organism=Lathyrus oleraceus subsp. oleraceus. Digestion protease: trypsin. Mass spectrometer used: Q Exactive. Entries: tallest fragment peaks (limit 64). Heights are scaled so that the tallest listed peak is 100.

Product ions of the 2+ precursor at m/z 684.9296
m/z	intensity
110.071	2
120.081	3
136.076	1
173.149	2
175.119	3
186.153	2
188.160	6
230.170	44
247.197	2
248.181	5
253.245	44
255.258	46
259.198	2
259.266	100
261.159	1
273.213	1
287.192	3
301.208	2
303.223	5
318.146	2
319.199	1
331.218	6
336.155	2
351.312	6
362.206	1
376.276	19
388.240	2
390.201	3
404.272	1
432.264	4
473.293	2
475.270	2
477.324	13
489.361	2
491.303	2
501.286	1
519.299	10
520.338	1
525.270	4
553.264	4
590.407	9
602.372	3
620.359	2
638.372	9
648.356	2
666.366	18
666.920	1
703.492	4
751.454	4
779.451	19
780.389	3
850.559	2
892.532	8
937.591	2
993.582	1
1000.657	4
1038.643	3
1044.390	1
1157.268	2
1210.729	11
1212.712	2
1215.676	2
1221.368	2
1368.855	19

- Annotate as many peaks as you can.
  376.276 = y1+ +K(+229.16); 477.324 = y2+ +T; 590.407 = y3+ +I; 703.492 = y4+ +L; 850.559 = y5+ +F; 937.591 = y6+ +S; 1038.643 = y7+ +T; 331.218 = b1+ +(+229.16)-T; 432.264 = b2+ +T; 519.299 = b3+ +S; 666.366 = b4+ +F; 779.451 = b5+ +L; 892.532 = b6+ +I; 993.582 = b7+ +T; 501.286 = b3-H2O+; 648.356 = b4-H2O+; 303.223 = a1+; 404.272 = a2+; 491.303 = a3+; 638.372 = a4+; 751.454 = a5+; 1368.855 = p+; 318.146 = TSF-H2O internal; 336.155 = TSF internal; 120.081 = imm F; 230.170 = whole tag

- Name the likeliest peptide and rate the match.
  {"(+229.16)-TTSFLITK(+229.16)": 0.99}

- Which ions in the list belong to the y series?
  y1, y2, y3, y4, y5, y6 and y7.

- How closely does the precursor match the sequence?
  With a calculated m/z of 684.9288, the error comes to +1.2 ppm.

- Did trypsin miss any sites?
  No.